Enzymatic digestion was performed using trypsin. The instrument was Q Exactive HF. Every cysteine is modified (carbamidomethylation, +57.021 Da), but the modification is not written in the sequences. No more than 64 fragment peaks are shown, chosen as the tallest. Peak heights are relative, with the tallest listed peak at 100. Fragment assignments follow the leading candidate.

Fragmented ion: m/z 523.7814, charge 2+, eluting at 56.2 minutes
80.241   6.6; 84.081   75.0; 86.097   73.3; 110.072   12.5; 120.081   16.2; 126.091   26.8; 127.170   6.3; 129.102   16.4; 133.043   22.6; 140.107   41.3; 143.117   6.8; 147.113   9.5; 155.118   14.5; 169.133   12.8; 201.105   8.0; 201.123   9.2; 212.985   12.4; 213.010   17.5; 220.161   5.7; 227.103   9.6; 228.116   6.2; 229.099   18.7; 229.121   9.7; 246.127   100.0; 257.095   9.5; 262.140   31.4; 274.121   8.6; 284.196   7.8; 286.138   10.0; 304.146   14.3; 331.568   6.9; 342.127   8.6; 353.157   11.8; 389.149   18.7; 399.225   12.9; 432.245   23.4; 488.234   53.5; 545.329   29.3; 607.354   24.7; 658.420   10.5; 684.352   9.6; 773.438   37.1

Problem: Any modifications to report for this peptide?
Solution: Yes, this peptide carries acetylation on K6.

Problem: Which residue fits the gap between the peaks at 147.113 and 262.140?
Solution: The gap comes to 115.027. The residue that fits is aspartate (D), residue mass 115.027.

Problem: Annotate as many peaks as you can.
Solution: y1 (147.113), y2 (262.140), y3 (432.245), y4 (545.329), y5 (658.420), y6 (773.438), b2 (274.121), b3 (389.149), y1-H2O (129.102), a1 (133.043), a2 (246.127), int(LK(+42.01)) (284.196), int(K(+42.01)D) (286.138), int(LK(+42.01)D) (399.225), imm(K-NH3) (84.081), imm(L/I) (86.097), imm(K(ac)-NH3) (126.091), imm(K(ac)) (143.117)

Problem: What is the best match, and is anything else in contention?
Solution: CLDILK(+42.01)DK
Estimated confidence: almost certain

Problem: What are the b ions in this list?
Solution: b2 and b3.

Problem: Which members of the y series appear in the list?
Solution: y1, y2, y3, y4, y5 and y6.

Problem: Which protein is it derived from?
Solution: Ubiquitin-conjugating enzyme E2 C (Ube2c, Q9D1C1), residues 114 to 121; the same sequence is also encoded elsewhere (other genes: 1).